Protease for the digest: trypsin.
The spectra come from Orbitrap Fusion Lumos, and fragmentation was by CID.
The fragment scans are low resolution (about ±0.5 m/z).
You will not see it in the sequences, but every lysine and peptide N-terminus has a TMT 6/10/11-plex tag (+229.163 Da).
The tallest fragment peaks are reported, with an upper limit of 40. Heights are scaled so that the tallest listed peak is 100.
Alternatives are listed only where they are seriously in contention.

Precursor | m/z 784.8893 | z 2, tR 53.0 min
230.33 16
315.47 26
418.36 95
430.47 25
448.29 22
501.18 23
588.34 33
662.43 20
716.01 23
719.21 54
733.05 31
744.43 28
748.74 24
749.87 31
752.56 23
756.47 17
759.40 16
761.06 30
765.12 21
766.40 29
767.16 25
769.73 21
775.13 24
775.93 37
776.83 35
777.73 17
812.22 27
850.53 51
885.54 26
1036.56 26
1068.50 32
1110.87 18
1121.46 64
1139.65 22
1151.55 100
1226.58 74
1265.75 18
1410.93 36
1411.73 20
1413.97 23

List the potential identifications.
  LSASYVGEDNER - confident, 99%

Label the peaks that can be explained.
315.47,a1+
418.36,y3+
430.47,b2+
501.18,b3+
588.34,b4+
662.43,y5+
719.21,y6+
775.93,p-H2O++
850.53,b6+
1036.56,b8+
1068.50,y9+
1139.65,y10+
1151.55,b9+
1226.58,y11+
1265.75,b10+

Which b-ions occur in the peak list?
b2, b3, b4, b6, b8, b9 and b10.

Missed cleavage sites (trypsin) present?
No, none.

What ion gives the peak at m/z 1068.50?
m/z 1068.50 is y9+: the last 9 residues (SYVGEDNER), charge 1+.

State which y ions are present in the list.
y3, y5, y6, y9, y10 and y11.